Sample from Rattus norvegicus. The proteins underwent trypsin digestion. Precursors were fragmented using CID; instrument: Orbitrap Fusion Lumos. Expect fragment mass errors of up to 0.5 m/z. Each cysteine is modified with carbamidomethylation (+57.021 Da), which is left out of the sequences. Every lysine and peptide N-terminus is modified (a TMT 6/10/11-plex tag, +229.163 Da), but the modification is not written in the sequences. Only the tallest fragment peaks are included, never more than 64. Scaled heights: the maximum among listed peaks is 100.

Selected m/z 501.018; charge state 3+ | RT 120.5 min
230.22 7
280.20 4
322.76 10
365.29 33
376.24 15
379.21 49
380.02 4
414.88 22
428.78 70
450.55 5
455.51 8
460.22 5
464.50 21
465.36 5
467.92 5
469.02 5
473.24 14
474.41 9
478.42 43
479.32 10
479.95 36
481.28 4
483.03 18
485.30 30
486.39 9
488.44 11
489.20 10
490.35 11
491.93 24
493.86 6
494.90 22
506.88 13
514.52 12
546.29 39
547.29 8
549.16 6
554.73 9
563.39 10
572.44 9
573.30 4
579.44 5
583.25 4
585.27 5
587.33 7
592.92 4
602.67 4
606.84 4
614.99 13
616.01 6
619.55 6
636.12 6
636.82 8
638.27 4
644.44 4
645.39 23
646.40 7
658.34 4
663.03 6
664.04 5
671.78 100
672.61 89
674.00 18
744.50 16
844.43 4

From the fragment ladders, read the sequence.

The precursor m/z of 501.018 at charge 3+ translates to a neutral mass of 1500.032 Da.

y fragments, read from the C-terminus, starting with one water and one proton (19.018):
y1 376.24: +357.22 = K(+229.16)
y3 546.29: +170.05 = a gap that fits A + V, or G + L/I (order open)
y4 645.39: +99.10 = V
y5 744.50: +99.11 = V
From the final y ion to the whole peptide (MH+): 756.54 = residues not identified by this step

b ladder from the N-terminus, baseline proton = 1.007:
b1 587.33: +586.32 = K(+229.16) with the terminal +229.16
b2 644.44: +57.11 = G

Given the precursor mass, the b ion at 644.44 and the y ion at 744.50 break bonds that are 113.11 apart: L/I

From these steps alone: KGLVV<170.05>K. Mass does not tell L from I, so L stands for either.

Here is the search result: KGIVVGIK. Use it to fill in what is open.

- GI: calculated 170.106, observed 170.05
Its calculated mass is 1500.037 Da, and the precursor gives 1500.032.

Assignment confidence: very high
Marked peaks:
  322.76 b2++
  376.24 y1+
  379.21 b3++
  428.78 b4++
  478.42 b5++
  506.88 b6++
  546.29 y3+
  547.29 y3+ 13C
  563.39 b7++
  587.33 b1+
  644.44 b2+
  645.39 y4+
  646.40 y4+ 13C
  744.50 y5+